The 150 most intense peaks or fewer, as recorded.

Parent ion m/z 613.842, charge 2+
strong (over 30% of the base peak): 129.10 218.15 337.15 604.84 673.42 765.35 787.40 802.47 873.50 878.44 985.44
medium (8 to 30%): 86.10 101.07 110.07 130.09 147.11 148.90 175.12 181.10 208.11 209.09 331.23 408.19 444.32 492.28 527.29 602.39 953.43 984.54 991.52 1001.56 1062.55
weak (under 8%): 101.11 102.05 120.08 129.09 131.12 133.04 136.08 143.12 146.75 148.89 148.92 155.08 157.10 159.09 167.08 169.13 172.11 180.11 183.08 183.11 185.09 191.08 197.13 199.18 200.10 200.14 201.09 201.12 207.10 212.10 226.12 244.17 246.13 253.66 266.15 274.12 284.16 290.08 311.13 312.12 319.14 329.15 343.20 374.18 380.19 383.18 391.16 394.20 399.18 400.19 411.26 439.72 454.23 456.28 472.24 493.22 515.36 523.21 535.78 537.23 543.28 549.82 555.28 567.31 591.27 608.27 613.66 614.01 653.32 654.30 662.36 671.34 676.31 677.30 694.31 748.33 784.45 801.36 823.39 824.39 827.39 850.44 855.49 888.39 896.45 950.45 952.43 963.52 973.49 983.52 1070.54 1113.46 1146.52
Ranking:
  QPQAEASALLAK, secure, 99%
Modified residues: none | Elemental formula: C53H91N15O18 | Calculated mass: 1225.6667 Da | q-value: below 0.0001 | Neutral mass: 1225.669 Da
Peak annotations:
y1: 147.11
y2: 218.15
y3: 331.23
y4: 444.32
y5: 515.36
y6: 602.39
y7: 673.42
y8: 802.47
y9: 873.50
y10: 1001.56
y11^2: 549.82
b2: 226.12
b9: 896.45
y1-H2O: 129.10
y1-NH3: 130.09
y2-H2O: 200.14
y2-NH3: 201.12
y8-H2O: 784.45
y9-H2O: 855.49
y10-NH3: 984.54
y10-H2O^2: 492.28
b2-H2O: 208.11
b2-NH3: 209.09
b3-NH3: 337.15
b4-NH3: 408.19
b5-NH3: 537.23
b6-NH3: 608.27
b7-H2O: 694.31
b8-H2O: 765.35
b9-H2O: 878.44
b10-H2O: 991.52
b11-H2O: 1062.55
a1: 101.07
precursor-H2O^2: 604.84
int QA-CO: 172.11
int AE-H2O: 183.08
int QA: 200.10
int AE: 201.09
int QAE-H2O: 311.13
int QAE: 329.15
int ASAL: 343.20
imm. L/I: 86.10
imm. K: 101.11
imm. E: 102.05

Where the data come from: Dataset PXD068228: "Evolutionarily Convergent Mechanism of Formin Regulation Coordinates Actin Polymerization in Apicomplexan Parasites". Sample: Toxoplasma gondii ME49. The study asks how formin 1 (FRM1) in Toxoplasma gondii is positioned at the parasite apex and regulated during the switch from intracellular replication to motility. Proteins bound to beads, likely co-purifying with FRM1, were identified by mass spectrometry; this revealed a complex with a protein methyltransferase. The sample: strain: ME49; extract: in-gel tryptic digest. Proteins were digested with trypsin. Run on Orbitrap Eclipse.